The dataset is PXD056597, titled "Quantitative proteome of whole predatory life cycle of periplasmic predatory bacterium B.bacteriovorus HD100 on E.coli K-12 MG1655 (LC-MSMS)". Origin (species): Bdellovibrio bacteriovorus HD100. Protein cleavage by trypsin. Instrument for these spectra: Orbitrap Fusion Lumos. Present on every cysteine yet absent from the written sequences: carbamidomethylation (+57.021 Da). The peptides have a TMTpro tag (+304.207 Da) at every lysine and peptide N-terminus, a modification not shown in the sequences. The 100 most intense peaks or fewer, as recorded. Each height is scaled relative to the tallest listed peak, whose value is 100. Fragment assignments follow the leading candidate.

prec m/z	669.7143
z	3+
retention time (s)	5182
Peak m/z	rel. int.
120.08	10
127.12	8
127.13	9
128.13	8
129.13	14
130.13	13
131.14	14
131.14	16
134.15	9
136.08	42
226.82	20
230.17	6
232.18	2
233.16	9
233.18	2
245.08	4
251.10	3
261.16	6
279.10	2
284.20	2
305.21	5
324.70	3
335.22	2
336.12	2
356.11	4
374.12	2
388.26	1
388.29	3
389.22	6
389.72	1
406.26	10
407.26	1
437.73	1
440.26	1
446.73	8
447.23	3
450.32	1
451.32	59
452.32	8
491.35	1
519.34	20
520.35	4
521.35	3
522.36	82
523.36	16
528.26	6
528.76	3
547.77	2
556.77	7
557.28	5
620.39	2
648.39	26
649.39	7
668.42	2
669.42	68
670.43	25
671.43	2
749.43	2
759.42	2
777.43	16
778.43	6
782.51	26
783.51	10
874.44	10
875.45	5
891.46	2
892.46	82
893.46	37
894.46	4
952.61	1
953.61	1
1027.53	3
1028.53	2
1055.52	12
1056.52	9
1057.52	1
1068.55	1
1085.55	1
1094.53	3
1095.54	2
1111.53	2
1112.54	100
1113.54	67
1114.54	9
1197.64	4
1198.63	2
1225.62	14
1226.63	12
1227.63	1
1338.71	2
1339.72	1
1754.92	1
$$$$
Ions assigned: immonium F (120.08), reporter (127.12), reporter (127.13), reporter (128.13), reporter (129.13), reporter (130.13), reporter (131.14), reporter (131.14), reporter (134.15), immonium Y (136.08), int(LF-CO) (233.16), int(ED) (245.08), int(DY-CO) (251.10), int(LF) (261.16), int(DY) (279.10), int(GIL) (284.20), cleaved tag (305.21), y3^2 (335.22), int(DYG) (336.12), int(EED-H2O) (356.11), int(EED) (374.12), b1 (406.26), b1 isotope (407.26), y1 (451.32), y1 isotope (452.32), a2 (491.35), b2 (519.34), b2 isotope (520.35), b2 2nd isotope (521.35), y2 (522.36), y2 isotope (523.36), a3 (620.39), b3 (648.39), b3 isotope (649.39), a4 (749.43), b4-H2O (759.42), b4 (777.43), b4 isotope (778.43), y4 (782.51), y4 isotope (783.51), b5-H2O (874.44), b5-H2O isotope (875.45), b5 (892.46), b5 isotope (893.46), b5 2nd isotope (894.46), y6 (952.61), y6 isotope (953.61), a6 (1027.53), a6 isotope (1028.53), b6 (1055.52), b6 isotope (1056.52), b6 2nd isotope (1057.52), b7-H2O (1094.53), b7-H2O isotope (1095.54), b7 (1112.54), b7 isotope (1113.54), b7 2nd isotope (1114.54), a8 (1197.64), a8 isotope (1198.63), b8 (1225.62), b8 isotope (1226.63), b8 2nd isotope (1227.63), b9 (1338.71), b9 isotope (1339.72)
Proposed peptide: TLEEDYGILFAK (very high, 99%)
Modified residues: only the fixed ones; Elemental formula: C81[13C]14H149N15[15N]4O27; Error: -0.5 ppm; Bond coverage: 11 of 11; Protein: Uncharacterized protein (Bd0221, Q6MR77); Protein positions: 307-318; Taxon: Bdellovibrio bacteriovorus; Precursor neutral mass: 2006.121 Da